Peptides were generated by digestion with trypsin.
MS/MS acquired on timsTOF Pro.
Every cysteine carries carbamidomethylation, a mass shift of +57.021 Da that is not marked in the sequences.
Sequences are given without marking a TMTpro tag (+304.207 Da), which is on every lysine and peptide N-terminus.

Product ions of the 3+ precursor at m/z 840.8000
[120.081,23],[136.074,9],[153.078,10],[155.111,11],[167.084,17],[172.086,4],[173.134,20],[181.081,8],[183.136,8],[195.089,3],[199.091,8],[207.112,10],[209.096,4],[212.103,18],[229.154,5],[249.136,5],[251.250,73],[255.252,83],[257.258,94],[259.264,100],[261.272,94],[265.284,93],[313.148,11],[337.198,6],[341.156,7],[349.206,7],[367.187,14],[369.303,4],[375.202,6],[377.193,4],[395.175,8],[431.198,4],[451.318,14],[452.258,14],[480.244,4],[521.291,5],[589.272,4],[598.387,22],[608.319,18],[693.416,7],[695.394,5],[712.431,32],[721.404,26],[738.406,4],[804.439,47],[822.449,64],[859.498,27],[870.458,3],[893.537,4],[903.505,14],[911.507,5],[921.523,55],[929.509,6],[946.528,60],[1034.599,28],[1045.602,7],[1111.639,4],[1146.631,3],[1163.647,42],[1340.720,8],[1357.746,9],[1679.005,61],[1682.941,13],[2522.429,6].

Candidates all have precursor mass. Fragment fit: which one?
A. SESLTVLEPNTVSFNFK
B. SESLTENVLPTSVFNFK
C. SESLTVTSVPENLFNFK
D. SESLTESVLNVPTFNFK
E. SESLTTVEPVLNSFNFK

Select A (SESLTVLEPNTVSFNFK). Matches (b and y ions) = 15 for A, 10 for B, 9 for C, 8 for D and 9 for E.

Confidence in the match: almost certain
Identified fragments: imm(F) 120.081; int PNT 313.148; y1 451.318; b2 521.291; y2 598.387; b3 608.319; y3-NH3 695.394; y3 712.431; b4 721.404; b5-H2O 804.439; b5 822.449; y4 859.498; b6-H2O 903.505; b6 921.523; y5-NH3 929.509; y5 946.528; b7 1034.599; y6 1045.602; y7 1146.631; b8 1163.647; y9-NH3 1340.720; y9 1357.746